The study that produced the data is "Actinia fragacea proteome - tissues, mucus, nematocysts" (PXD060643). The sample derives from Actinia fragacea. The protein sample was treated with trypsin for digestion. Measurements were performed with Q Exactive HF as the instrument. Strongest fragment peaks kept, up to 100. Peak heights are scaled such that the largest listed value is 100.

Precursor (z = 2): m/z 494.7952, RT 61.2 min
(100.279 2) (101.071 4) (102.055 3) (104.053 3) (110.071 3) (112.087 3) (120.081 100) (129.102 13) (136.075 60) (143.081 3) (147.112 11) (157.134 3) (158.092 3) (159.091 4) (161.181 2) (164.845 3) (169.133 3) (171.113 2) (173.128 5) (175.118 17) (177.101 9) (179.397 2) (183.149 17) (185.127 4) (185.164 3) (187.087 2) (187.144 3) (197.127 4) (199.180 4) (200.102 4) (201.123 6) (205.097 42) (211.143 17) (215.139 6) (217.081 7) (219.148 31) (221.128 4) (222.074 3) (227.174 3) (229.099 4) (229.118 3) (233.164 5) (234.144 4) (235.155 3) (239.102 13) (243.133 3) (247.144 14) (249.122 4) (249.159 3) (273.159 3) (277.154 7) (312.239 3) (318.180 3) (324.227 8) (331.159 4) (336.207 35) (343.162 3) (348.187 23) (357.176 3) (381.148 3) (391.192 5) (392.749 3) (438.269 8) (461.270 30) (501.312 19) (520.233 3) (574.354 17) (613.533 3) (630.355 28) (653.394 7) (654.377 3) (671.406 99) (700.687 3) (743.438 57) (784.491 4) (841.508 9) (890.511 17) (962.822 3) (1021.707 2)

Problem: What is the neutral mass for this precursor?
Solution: Using (m/z − 1.00728) × 2, the mass is 987.576 Da.

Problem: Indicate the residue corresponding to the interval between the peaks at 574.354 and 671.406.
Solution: The interval measures 97.052 and matches proline (P), residue mass 97.053.

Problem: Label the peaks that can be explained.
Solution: 120.081 (F immonium), 129.102 (y_1-18), 147.112 (y_1), 171.113 (internal GL), 177.101 (a_2), 183.149 (internal LP-28), 187.087 (b_2-18), 199.180 (internal LL-28), 205.097 (b_2), 211.143 (internal LP), 227.174 (internal LL), 234.144 (y_2), 318.180 (b_3), 324.227 (internal LPL), 331.159 (y_3-17), 336.207 (y_6^2), 348.187 (y_3), 392.749 (y_7^2), 438.269 (internal PLLN), 461.270 (y_4), 574.354 (y_5), 653.394 (y_6-18), 654.377 (y_6-17), 671.406 (y_6), 784.491 (y_7), 841.508 (y_8)

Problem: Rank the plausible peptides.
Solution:
1) FGLPLLNSK (high)
Looks chimeric with: VFLENVIR/2 at m/z 495.29, with 175.118 (y_1), 247.144 (b_2), 501.312 (y_4), 630.355 (y_5), 743.438 (y_6), 890.511 (y_7)